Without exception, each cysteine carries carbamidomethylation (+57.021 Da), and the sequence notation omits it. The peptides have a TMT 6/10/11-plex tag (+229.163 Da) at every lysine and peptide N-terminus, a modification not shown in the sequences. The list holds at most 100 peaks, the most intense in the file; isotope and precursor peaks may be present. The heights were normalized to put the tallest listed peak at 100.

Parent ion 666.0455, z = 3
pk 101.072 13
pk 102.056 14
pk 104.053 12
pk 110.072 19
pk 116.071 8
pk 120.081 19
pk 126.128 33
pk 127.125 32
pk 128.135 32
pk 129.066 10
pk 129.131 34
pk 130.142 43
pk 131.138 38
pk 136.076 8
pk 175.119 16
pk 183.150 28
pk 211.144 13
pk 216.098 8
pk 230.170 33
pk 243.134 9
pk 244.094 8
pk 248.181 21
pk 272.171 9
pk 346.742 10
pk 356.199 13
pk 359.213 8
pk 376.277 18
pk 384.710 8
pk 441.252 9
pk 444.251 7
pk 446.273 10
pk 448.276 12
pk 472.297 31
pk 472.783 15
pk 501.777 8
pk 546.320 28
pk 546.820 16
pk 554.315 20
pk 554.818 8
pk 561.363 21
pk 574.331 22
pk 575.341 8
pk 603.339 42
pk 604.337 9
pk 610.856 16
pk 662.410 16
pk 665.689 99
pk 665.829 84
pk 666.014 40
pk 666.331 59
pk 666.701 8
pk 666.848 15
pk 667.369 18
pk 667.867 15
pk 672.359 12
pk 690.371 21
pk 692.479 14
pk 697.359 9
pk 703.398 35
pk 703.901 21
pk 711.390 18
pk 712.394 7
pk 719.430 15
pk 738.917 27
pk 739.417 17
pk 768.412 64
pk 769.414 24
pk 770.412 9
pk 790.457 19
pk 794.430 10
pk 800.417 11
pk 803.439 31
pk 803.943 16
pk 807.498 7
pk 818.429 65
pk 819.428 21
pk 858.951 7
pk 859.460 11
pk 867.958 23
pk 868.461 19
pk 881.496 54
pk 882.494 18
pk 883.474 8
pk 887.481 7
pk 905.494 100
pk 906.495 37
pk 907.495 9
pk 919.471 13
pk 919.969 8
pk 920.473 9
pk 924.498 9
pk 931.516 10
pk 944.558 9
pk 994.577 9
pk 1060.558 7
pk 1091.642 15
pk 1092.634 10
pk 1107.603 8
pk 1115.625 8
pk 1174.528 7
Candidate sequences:
* AFLTGADPILGHQLSAR	high, 99%
Mods: only the fixed ones
Chemical formula: C87[13C]4H147N24[15N]O25
Theoretical neutral mass: 1995.1104 Da
Precursor mass error: +2.1 ppm
From protein: Similar to RIKEN cDNA 1110055N21 (Predicted) (Ints5, A6HZX2)
Species: Rattus norvegicus
Residues the ladder does not order: A1-F2, A6-D7, L14-A16
Annotated peaks: 905.494 (b7), 768.412 (y7), 881.496 (y8), 130.142 (reporter), 131.138 (reporter), 906.495 (b7 13C), 129.131 (reporter), 230.170 (cleaved tag), 126.128 (reporter), 127.125 (reporter), 128.135 (reporter), 546.320 (y10++), 769.414 (y7 13C), 574.331 (y5), 561.363 (b3), 110.072 (immonium H), 120.081 (immonium F), 882.494 (y8 13C), 711.390 (y6), 662.410 (b4), 175.119 (y1), 546.820 (y10++ 13C), 719.430 (b5), 1091.642 (y10), 356.199 (y6++), 101.072 (immonium Q), 448.276 (b2), 446.273 (y4), 441.252 (y8++), 994.577 (y9), 770.412 (y7 13C2), 907.495 (b7 13C2), 1115.625 (b9), 384.710 (y7++), 244.094 (int. GAD), 887.481 (b7-H2O), 712.394 (y6 13C)

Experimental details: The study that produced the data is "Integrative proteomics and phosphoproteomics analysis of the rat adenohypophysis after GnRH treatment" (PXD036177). Source organism: Rattus norvegicus. Enzyme used for proteolysis: trypsin. MS instrument: Q Exactive HF | fragmentation: HCD.